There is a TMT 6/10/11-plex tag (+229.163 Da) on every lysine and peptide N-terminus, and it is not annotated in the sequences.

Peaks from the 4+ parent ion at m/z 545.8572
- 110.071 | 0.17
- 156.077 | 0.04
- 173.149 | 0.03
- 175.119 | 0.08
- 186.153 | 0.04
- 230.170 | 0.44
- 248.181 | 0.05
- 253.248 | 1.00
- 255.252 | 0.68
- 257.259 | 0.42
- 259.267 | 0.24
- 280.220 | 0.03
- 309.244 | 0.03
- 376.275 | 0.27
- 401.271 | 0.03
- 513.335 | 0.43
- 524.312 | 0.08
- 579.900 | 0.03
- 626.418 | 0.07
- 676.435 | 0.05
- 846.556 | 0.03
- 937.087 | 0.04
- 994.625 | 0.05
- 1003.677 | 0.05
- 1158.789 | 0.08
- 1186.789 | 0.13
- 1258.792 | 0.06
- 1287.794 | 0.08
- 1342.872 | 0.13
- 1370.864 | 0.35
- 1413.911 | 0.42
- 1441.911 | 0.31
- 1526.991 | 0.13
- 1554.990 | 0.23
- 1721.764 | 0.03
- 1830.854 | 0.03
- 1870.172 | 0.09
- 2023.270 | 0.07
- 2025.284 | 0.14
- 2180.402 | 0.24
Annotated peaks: 376.275 = y1 +K; 513.335 = y2 +H; 626.418 = y3 +L; 994.625 = y7; 1186.789 = b4; 1370.864 = b6 +PS; 1441.911 = b7 +A; 1554.990 = b8 +L; 1158.789 = a4; 1342.872 = a6; 1413.911 = a7; 1526.991 = a8; 2180.402 = parent; 110.071 = immonium H; 230.170 = cleaved tag
Proposed peptide: KQNKPSALLHK
P(correct): 99%
Modified residues: only the fixed ones | Molecular formula: C88[13C]16H178N22[15N]4O23 | Theoretical neutral mass: 2179.3976 Da | Matched intensity: 50% | Bonds covered: 6 of 10 | From protein: 60S ribosomal protein L28-2 (KIW84_058102, A0A9D5ANL3) | Residues: 109-119 | Measured neutral mass: 2179.400 Da | Order not shown by the fragments: K1-K4, P5-S6

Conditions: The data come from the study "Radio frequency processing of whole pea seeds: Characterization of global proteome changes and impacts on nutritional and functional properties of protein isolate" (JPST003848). Taxon: Lathyrus oleraceus subsp. oleraceus. Experimental condition: material: seed protein isolate. Protease: trypsin. Instrument | Q Exactive.